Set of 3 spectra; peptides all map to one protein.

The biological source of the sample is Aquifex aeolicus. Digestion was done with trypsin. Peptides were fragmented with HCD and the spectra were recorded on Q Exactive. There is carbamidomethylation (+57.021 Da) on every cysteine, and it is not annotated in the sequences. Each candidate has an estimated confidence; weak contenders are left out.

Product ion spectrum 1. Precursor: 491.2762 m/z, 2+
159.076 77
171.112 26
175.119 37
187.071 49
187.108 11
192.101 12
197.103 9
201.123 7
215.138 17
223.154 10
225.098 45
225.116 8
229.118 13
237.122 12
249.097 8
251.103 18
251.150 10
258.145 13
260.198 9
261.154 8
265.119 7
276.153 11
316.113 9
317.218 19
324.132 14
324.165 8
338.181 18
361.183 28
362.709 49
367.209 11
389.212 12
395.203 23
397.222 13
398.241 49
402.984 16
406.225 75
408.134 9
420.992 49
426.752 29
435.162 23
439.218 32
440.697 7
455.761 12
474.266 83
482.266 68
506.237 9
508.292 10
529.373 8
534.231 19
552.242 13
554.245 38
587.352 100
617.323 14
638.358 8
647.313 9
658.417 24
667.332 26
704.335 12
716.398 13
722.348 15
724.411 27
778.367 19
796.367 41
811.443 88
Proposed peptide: AVSHILGER
Conf.: 0.99
Other possibilities: -
Assignments:
- 175.119: y1
- 361.183: y3
- 474.266: y4
- 587.352: y5
- 724.411: y6
- 362.709: y6++
- 811.443: y7
- 406.225: y7++
- 455.761: y8++
- 171.112: b2
- 258.145: b3
- 395.203: b4
- 508.292: b5
- 397.222: y7-H2O++
- 367.209: a4
- 159.076: internal GE-CO
- 187.071: internal GE
- 187.108: internal VS
- 197.103: internal SH-CO
- 223.154: internal HI-CO
- 225.098: internal SH
- 251.150: internal HI
- 324.165: internal VSH
- 338.181: internal SHI

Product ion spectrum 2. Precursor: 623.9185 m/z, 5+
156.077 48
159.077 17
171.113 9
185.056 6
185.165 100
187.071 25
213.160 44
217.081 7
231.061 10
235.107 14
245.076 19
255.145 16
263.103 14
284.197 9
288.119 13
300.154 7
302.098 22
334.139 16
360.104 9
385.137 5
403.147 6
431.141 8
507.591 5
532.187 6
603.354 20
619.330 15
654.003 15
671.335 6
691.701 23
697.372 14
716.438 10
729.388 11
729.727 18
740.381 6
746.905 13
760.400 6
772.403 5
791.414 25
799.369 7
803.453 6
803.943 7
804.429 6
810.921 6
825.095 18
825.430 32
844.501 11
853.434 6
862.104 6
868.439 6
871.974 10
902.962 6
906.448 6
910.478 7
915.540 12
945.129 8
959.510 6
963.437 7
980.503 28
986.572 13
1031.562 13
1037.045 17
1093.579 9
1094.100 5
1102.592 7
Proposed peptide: IVADDETGEILGCHIVGPHAGELIHQVVH
Conf.: 0.99
Other possibilities: -
Assignments:
- 156.077: y1
- 255.145: y2
- 619.330: y5
- 1031.562: y9
- 1102.592: y10
- 697.372: y13++
- 746.905: y14++
- 803.453: y15++
- 871.974: y16++
- 980.503: y18++
- 654.003: y18+++
- 1037.045: y19++
- 691.701: y19+++
- 1093.579: y20++
- 729.388: y20+++
- 772.403: y21+++
- 791.414: y22+++
- 825.095: y23+++
- 906.448: y25+++
- 213.160: b2
- 284.197: b3
- 185.165: a2
- 159.077: internal TG
- 171.113: internal VA
- 187.071: internal AD
- 217.081: internal DE-CO
- 231.061: internal DD
- 245.076: internal DE
- 288.119: internal ETG
- 300.154: internal GEI
- 302.098: internal ADD
- 360.104: internal DDE
- 403.147: internal DETG
- 431.141: internal ADDE
- 729.727: y20+++ iso1
- 825.430: y23+++ iso1

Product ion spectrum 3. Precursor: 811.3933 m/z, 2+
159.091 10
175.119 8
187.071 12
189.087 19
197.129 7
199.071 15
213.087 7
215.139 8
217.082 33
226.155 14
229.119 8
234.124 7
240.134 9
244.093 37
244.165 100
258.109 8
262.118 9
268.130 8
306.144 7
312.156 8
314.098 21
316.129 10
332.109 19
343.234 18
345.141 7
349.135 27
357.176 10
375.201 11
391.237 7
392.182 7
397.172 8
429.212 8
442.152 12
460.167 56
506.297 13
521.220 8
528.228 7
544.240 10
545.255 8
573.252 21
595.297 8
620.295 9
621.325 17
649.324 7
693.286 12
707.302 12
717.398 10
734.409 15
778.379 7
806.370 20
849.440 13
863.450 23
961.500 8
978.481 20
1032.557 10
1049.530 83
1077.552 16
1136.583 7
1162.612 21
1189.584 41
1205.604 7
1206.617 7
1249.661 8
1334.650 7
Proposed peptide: DTDQIWEIDYVPK
Conf.: 0.99
Other possibilities: -
Assignments:
- 244.165: y2
- 343.234: y3
- 506.297: y4
- 621.325: y5
- 734.409: y6
- 863.450: y7
- 1049.530: y8
- 1162.612: y9
- 217.082: b2
- 332.109: b3
- 460.167: b4
- 573.252: b5
- 226.155: y2-H2O
- 199.071: b2-H2O
- 314.098: b3-H2O
- 442.152: b4-H2O
- 189.087: a2
- 545.255: a5
- 197.129: internal VP
- 229.119: internal ID
- 244.093: internal DQ
- 316.129: internal WE
- 345.141: internal TDQ
- 357.176: internal DQI
- 392.182: internal IDY
- 429.212: internal IWE
- 521.220: internal EIDY
- 544.240: internal WEID
- 159.091: immonium W

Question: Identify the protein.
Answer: Dihydrolipoyl dehydrogenase (lpdA, O66945).

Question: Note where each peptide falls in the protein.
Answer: DTDQIWEIDYVPK (159-171), AVSHILGER (325-333), IVADDETGEILGCHIVGPHAGELIHQVVH (394-422).

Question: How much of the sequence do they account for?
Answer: The peptides include 51 of the 465 residues of the protein (11%).